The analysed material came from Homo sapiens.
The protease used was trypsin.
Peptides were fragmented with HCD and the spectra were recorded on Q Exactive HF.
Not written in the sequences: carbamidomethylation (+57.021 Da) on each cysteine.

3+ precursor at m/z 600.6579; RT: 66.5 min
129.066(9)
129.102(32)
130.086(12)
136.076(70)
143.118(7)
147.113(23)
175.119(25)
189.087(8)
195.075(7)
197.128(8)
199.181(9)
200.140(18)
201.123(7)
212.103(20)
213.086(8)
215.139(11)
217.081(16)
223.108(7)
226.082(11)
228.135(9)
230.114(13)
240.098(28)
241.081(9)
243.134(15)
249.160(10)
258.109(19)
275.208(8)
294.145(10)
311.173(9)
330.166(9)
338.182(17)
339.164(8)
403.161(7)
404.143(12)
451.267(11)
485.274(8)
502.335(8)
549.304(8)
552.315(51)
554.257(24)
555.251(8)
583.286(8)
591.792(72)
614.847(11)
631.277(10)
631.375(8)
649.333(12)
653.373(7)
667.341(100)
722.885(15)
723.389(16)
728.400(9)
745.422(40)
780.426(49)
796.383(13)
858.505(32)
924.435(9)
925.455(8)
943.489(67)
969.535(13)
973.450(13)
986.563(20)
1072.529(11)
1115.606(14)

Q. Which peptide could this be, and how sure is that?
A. QNLSELEQLNENLKK
Certainty: 99%
Close rivals: none found

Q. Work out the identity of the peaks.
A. 147.113 = y1+, 275.208 = y2+, 502.335 = y4+, 631.375 = y5+, 745.422 = y6+, 858.505 = y7+, 986.563 = y8+, 1115.606 = y9+, 614.847 = y10++, 722.885 = y12++, 129.102 = y1-H2O+, 130.086 = y1-NH3+, 728.400 = y6-NH3+, 969.535 = y8-NH3+, 485.274 = y8-NH3++, 549.304 = y9-H2O++, 226.082 = b2-NH3+, 338.182 = b3-H2O+, 339.164 = b3-NH3+, 554.257 = b5-H2O+, 667.341 = b6-H2O+, 796.383 = b7-H2O+, 924.435 = b8-H2O+, 330.166 = int(LSE), 723.389 = y12++ isotope

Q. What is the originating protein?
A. Thyroid receptor-interacting protein 11 (TRIP11, Q15643), residues 656 to 670.

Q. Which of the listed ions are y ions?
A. y1, y2, y4, y5, y6, y7, y8, y9, y10 and y12.

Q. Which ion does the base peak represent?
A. The signal at m/z 667.341 is annotated b6-H2O+: the first 6 residues (QNLSEL), charge 1+ after loss of water.

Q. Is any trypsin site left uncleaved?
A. Yes, 1; the enzyme did not cut after K14.